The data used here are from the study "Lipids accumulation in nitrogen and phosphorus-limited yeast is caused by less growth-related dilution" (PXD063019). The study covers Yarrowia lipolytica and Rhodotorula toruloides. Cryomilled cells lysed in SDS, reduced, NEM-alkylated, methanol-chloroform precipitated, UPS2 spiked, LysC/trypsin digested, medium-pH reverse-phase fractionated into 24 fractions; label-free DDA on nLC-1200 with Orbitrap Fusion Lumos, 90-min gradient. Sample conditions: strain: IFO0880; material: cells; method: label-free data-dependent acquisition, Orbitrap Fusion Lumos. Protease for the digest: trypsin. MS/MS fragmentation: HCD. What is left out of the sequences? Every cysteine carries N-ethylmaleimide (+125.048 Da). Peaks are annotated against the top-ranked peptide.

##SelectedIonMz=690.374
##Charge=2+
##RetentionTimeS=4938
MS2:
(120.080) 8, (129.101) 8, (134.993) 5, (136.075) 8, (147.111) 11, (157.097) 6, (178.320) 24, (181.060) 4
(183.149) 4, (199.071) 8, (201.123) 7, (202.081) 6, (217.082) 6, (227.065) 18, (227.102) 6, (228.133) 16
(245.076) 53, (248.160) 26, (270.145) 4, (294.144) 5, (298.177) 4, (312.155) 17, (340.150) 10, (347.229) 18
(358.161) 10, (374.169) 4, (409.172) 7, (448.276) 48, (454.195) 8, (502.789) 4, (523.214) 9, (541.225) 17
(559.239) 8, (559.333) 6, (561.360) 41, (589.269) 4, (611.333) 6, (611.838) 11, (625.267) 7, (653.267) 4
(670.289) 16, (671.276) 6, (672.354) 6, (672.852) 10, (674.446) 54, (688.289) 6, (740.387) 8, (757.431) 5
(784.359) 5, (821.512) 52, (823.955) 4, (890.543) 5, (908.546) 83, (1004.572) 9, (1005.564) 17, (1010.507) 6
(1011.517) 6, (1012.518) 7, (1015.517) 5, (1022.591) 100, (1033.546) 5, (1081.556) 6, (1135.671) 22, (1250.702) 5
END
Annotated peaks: imm F = 120.080, y1-H2O = 129.101, y1 = 147.111, internal TV = 201.123, internal NS = 202.081, a2 = 217.082, b2-H2O = 227.065, internal IN = 228.133, b2 = 245.076, y2 = 248.160, b3-H2O = 340.150, y3 = 347.229, b3 = 358.161, y4 = 448.276, b4-H2O = 454.195, y9-H2O²⁺ = 502.789, b5-H2O = 541.225, b5 = 559.239, y10-H2O²⁺ = 559.333, y5 = 561.360, y6 = 674.446, b6-H2O = 688.289, y7 = 821.512, y8-H2O = 890.543, y8 = 908.546, y9-H2O = 1004.572, y9-NH3 = 1005.564, b9-H2O = 1015.517, y9 = 1022.591, y10 = 1135.671, y11 = 1250.702
Match: EDINSFLLTVTK - 0.99
Modified residues: none; Calculated monoisotopic mass: 1378.7344 Da; Share of listed intensity explained: 74%; Backbone bonds with an ion: 11 of 11; Neutral mass: 1378.733 Da